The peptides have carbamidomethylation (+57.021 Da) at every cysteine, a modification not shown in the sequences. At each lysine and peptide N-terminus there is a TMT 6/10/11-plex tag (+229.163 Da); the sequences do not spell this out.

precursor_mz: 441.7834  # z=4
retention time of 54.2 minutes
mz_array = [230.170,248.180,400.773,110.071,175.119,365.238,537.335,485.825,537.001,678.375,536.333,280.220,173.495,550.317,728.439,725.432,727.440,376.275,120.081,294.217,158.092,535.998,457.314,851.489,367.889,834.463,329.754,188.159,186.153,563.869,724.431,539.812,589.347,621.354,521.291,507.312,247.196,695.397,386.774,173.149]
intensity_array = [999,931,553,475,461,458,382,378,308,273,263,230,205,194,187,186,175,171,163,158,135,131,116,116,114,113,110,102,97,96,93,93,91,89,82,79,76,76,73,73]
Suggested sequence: unidentified

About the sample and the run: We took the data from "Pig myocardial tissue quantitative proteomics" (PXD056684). The sample was prepared from Sus scrofa domesticus. The sample: strain: Large White; material: myocardial tissue. Proteins were subjected to digestion with trypsin. MS instrument: Orbitrap Fusion | fragmentation: HCD.